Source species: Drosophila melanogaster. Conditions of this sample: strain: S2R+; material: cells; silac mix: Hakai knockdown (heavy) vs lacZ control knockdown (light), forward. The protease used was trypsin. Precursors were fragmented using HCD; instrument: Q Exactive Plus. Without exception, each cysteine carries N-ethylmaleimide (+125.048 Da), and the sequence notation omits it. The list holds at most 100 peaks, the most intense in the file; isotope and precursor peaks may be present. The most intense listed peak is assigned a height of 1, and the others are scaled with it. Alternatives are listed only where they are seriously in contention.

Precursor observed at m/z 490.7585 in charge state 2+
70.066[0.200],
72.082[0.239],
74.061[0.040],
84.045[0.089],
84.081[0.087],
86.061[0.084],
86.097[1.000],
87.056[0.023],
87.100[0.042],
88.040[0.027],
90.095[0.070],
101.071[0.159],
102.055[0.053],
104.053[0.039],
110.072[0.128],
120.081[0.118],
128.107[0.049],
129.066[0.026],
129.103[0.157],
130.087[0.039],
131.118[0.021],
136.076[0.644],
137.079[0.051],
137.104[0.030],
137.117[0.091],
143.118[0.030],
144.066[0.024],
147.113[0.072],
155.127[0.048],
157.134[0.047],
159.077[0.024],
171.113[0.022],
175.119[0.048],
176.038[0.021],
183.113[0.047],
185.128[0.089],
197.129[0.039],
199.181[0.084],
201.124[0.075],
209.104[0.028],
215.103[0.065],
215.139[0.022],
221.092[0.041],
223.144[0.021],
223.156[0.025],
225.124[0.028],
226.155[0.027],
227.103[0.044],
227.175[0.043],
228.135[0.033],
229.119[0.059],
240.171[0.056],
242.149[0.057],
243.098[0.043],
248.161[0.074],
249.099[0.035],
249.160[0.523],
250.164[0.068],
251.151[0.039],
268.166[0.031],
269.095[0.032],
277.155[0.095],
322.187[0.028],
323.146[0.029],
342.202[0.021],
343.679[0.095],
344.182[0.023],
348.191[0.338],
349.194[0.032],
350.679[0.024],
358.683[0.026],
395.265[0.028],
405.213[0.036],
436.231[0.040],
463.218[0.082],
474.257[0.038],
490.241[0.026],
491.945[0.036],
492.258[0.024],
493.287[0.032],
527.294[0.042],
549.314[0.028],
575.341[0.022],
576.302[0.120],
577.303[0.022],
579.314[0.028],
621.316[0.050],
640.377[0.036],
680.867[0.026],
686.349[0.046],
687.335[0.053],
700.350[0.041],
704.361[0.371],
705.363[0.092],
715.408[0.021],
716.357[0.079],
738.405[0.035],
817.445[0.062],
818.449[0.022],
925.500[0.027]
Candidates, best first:
#1 YLQIDYR(+10.01), 99%
Calculated monoisotopic mass: 979.5003 Da | Intensity explained: 56% | Bonds covered: 6 of 6 | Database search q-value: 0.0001 | Order taken from the database: none
Identified fragments: 86.097 imm(L/I), 136.076 imm(Y), 249.160 a2, 704.361 y5, 348.191 y2, 101.071 imm(Q), 576.302 y4, 343.679 y5-H2O++, 277.155 b2, 705.363 y5 M+1, 185.128 y1, 84.045 imm(Q-NH3), 463.218 y3, 201.124 ID-CO internal, 250.164 a2 M+1, 817.445 y6, 229.119 ID internal, 242.149 LQ internal, 687.335 y5-NH3, 137.079 imm(Y) M+1, 686.349 y5-H2O, 87.100 imm(L/I) M+1, 405.213 b3, 349.194 y2 M+1, 88.040 imm(D), 344.182 y5-H2O++ M+1, 818.449 y6 M+1, 577.303 y4 M+1